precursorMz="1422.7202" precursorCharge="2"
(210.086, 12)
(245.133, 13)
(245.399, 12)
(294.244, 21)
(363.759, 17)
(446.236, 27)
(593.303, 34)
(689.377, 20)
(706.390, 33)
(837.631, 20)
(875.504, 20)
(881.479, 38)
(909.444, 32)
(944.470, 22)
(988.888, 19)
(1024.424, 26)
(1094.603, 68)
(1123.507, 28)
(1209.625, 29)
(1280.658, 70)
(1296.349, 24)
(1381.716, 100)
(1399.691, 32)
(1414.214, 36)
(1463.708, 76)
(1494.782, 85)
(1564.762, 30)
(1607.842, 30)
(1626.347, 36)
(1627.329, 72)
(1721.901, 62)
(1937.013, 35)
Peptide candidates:
1. LKMEEYDDVNLLTADFQLLFNNAK (0.90)
Modified residues: none
Chemical formula: C128H198N30O41S
Precursor error: +7.3 ppm
Organism: Homo sapiens
Precursor neutral mass: 2843.426 Da
Residues the ladder does not order: L1-D8, N10-L11, F16-L18, N21-K24
Annotated peaks:
  446.236 y4
  593.303 y5
  706.390 y6
  1024.424 b8
  1094.603 y9
  1123.507 b9
  1209.625 y10
  1280.658 y11
  1381.716 y12
  1414.214 parent-NH3²⁺
  1463.708 b12
  1494.782 y13
  1564.762 b13
  1721.901 y15

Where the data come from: The biological material was derived from Homo sapiens. The sample: strain: U2OS; treatment: hydroxyurea; time: 2 h; extract: His10-SUMO-2 conjugate purification (denaturing). Enzymatic digestion was performed using trypsin. Spectra were acquired by HCD fragmentation.